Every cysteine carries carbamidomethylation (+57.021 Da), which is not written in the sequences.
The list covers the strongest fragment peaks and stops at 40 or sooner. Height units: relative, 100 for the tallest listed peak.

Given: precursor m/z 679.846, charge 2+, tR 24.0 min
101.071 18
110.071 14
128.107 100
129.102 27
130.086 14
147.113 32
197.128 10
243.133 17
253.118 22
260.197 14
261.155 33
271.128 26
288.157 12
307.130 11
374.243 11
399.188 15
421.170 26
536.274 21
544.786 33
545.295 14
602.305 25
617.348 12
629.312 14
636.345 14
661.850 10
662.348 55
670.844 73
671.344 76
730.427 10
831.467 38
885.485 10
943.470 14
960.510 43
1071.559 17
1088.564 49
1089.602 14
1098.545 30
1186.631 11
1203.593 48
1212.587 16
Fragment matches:
y1	147.113
y2	261.155
y6	730.427
y7	831.467
y8	960.510
y9	1088.564
y9²⁺	544.786
y10	1203.593
y10²⁺	602.305
b2	271.128
b3	399.188
b9	1098.545
b10	1212.587
y1-H2O	129.102
y1-NH3	130.086
y8-NH3	943.470
y9-NH3²⁺	536.274
b2-H2O	253.118
a1	128.107
a2	243.133
precursor-H2O²⁺	670.844
precursor-NH3²⁺	671.344
Q immonium	101.071
Match: (+42.01)-LDQETLRAENK, probability 99%
Calculated mass: 1357.6838 Da
Bonds covered: 7 of 10
Protein's organism: Homo sapiens
Measured neutral mass: 1357.677 Da
Residues the ladder does not order: L6-E9

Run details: Species of origin: Homo sapiens. The protease used was trypsin. Precursors were fragmented using HCD.